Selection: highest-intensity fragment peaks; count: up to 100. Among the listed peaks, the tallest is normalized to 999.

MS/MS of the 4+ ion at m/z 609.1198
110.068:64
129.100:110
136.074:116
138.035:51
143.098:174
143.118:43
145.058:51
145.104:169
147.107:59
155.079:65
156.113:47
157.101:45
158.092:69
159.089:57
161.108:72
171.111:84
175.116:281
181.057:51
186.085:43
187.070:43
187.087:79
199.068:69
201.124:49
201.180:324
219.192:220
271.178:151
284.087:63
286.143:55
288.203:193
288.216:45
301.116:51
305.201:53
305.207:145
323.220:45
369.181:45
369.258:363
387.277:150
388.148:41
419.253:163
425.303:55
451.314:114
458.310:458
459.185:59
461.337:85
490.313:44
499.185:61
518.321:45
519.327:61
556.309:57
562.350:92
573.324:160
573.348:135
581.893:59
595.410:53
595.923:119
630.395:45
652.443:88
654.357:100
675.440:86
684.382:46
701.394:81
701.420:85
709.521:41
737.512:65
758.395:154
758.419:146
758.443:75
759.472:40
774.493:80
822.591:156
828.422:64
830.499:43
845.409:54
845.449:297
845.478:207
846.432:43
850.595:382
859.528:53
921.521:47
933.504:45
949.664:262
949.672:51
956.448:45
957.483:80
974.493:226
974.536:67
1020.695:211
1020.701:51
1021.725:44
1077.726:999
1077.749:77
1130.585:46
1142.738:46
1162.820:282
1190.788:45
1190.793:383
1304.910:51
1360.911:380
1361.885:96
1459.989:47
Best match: [iTRAQ8plex]-K[iTRAQ8plex]LVAGLLGVESGQDAVIR (99%)
Modified residues: an iTRAQ 8-plex tag on the N-terminus and an iTRAQ 8-plex tag on K1
Calculated monoisotopic mass: 2432.4576 Da
Bond coverage: 17 of 17
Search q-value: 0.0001
Stretches of unproven order: none
Marked peaks: y1 +R 175.12 | y2 +I 288.20 | y3 +V 387.28 | y4 +A 458.31 | y5 +D 573.32 | y6 +Q 701.39 | y7 +G 758.42 | y8 +S 845.45 | y9 +E 974.49 | y11 +GV 1130.59 | b1 +[iTRAQ8plex]-K[iTRAQ8plex] 737.51 | b1^2 369.26 | b2 +L 850.60 | b3 +V 949.66 | b4 +A 1020.70 | b5 +G 1077.73 | b6 +L 1190.79 | b7^2 +L 652.44 | b8 +G 1360.91 | b9 +V 1459.99 | y1-NH3 158.09 | y2-NH3 271.18 | y5-NH3 556.31 | y8-NH3 828.42 | y9-NH3 957.48 | a1 709.52 | a2 822.59 | int. VA-CO 143.12 | int. VA 171.11 | int. GQ 186.09 | int. DA 187.07 | int. GQD 301.12 | int. SGQD 388.15

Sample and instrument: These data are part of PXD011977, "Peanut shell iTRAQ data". Organism(s): Arachis hypogaea. Sample conditions: run type: fraction series; material: shell; extract: high-pH reversed-phase peptide fraction; itraq channels: mixed treatment conditions. Proteolysis: trypsin. Acquired on TripleTOF 5600.